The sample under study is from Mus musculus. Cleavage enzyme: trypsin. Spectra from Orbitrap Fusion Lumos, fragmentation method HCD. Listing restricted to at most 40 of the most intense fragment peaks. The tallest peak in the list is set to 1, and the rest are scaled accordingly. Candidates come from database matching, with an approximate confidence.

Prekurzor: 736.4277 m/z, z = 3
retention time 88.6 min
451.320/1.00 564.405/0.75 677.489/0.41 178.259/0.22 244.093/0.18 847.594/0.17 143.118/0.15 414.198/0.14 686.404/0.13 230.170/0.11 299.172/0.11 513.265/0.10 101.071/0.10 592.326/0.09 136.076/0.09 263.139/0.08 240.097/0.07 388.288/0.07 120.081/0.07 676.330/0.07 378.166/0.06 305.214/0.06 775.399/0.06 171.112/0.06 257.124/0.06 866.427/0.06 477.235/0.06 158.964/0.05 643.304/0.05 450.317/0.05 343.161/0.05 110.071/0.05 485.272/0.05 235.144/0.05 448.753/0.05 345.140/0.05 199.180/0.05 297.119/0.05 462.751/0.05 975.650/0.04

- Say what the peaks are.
  451.32  y1 +K[+304.2071]
564.41  y2 +L
677.49  y3 +L
847.59  y5 +GL
975.65  y6 +Q
171.11  b2 +GI
299.17  b3 +Q
414.20  b4 +D
513.27  b5 +V
676.33  b6 +Y
775.40  b7 +V
143.12  a2
485.27  a5
235.14  VY-CO internal
244.09  QD internal
257.12  QQ internal
263.14  VY internal
343.16  QDV internal
345.14  SEQ internal
378.17  DVY internal
477.24  DVYV internal
101.07  immonium Q
136.08  immonium Y
305.21  intact tag

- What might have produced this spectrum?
  GIQDVYVLSEQQGLLLK[+304.2071]
Certainty: secure, 99%

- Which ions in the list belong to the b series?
  b2, b3, b4, b5, b6 and b7.